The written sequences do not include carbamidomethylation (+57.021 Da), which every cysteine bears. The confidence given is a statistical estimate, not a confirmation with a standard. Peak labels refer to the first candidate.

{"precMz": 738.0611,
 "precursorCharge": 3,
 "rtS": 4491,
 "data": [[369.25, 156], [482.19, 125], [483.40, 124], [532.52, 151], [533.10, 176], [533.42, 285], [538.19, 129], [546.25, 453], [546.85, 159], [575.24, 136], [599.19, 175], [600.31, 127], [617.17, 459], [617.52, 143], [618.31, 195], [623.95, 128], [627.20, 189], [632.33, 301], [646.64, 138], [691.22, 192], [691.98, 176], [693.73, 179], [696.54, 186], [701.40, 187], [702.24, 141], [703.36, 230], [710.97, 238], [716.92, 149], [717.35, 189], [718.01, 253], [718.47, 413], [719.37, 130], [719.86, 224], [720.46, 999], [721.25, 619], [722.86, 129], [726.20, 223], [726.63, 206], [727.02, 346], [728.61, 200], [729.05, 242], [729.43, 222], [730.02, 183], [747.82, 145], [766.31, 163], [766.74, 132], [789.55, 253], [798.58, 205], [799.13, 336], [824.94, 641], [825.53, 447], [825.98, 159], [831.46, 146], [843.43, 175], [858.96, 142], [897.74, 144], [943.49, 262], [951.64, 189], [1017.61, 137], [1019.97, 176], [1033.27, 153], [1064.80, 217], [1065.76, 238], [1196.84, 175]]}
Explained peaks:
546.25	y4
617.17	y5 +A
718.47	y6 +T
831.46	y7 +L
1017.61	y9 +GE
369.25	b4
482.19	b5 +I
951.64	b9
1064.80	b10 +I
533.10	b10^2+
747.82	b14^2+
798.58	b15^2+ +T
824.94	b16-H2O^2+
719.37	y6 13C
Peptide: SPAIINLLEIMGELTADQQR, probability 90%
Share of listed intensity explained: 25%
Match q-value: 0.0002
Order not shown by the fragments: S1-I4, N6-E9, G12-E13, D17-R20

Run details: Sample organism: Arabidopsis thaliana. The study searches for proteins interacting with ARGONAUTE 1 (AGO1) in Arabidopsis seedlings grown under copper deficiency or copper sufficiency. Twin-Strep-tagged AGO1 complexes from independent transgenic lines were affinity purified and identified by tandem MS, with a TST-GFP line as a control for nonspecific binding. Seedlings grown 12 days on Cu-sufficient or Cu-deficient plates; TST-AGO1 complexes purified on Strep-Tactin XT; short SDS-PAGE, in-gel trypsin digestion, C18 desalting; nanoLC C18 60 min gradient, Orbitrap Fusion positive DDA Top50 with CID ion-trap MS/MS. Experimental condition: strain: Col-0; material: seedlings; time: 12 days growth; extract: Strep-Tactin affinity purification of TST-AGO1 complexes. The proteins underwent trypsin digestion. Data were collected with CID fragmentation on Orbitrap Fusion. Low-resolution MS/MS; allow 0.5 m/z on fragment masses.